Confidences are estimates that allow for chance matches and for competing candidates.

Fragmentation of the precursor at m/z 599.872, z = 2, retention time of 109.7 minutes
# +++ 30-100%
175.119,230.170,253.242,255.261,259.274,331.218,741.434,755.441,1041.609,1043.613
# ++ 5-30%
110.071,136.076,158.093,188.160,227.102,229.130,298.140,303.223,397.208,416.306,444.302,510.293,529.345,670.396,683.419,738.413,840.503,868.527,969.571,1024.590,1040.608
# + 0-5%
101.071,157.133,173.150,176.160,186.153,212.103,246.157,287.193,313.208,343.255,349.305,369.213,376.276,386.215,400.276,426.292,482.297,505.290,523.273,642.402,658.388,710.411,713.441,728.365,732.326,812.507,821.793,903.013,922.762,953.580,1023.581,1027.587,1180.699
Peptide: [TMT6plex]-TIPEAVLAR
Posterior probability: 0.99
Formula: C51[13C]4H96N13[15N]O15
Monoisotopic mass: 1197.7284 Da
Cleavages seen: 8 of 8
Observed mass: 1197.729 Da
Order taken from the database: none
Labelled peaks:
158.093: y1-NH3
175.119: y1
229.130: y2-NH3
230.170: intact tag
246.157: y2
298.140: internal PEA
303.223: a1
331.218: b1
397.208: internal PEAV
416.306: a2
426.292: b2-H2O
444.302: b2
510.293: internal PEAVL
529.345: y5
642.402: a4
658.388: y6
670.396: b4
713.441: a5
738.413: y7-NH3
741.434: b5
755.441: y7
812.507: a6
840.503: b6
868.527: y8
953.580: b7

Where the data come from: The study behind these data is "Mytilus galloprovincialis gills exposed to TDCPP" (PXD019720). The sample under study is from Mytilus galloprovincialis. Digested with trypsin. The spectra were recorded on LTQ Orbitrap Elite.